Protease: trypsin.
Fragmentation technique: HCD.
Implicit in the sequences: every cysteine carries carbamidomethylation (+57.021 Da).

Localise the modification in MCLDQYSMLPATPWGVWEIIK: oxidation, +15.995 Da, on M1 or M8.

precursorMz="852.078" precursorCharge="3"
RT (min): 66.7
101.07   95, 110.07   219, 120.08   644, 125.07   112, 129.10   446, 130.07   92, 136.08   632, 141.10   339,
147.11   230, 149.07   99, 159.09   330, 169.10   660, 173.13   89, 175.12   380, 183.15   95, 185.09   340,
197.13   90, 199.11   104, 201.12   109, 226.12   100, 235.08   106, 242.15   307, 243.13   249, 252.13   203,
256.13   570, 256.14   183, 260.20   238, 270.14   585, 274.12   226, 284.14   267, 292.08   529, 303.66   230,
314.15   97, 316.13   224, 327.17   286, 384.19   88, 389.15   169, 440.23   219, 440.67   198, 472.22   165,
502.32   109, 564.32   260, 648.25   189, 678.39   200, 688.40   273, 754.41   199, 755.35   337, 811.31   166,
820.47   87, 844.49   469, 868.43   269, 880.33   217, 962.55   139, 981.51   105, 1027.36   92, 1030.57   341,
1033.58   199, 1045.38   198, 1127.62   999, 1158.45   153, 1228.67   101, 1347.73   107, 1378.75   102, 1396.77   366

The modification must be on M8, not on M1, to fit b_2 at 292.08, b_5 at 648.25 and b_6 at 811.31. The location is M8: MCLDQYSM[+15.9949]LPATPWGVWEIIK.

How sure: confident
Identified fragments:
Q immonium	101.07
y_1-H2O	129.10
Y immonium	136.08
y_1	147.11
W immonium	159.09
internal-PAT-H2O	252.13
y_2	260.20
internal-PAT	270.14
b_2	292.08
internal-CLD	389.15
internal-PWGV	440.23
internal-GVWE	472.22
y_4	502.32
y_9²⁺	564.32
b_5	648.25
y_5	688.40
internal-PWGVWE	755.35
b_6	811.31
y_7	844.49
b_7-H2O	880.33
b_8-H2O	1027.36
y_8	1030.57
b_8	1045.38
y_9	1127.62
b_9	1158.45
y_10	1228.67
y_12-H2O	1378.75
y_12	1396.77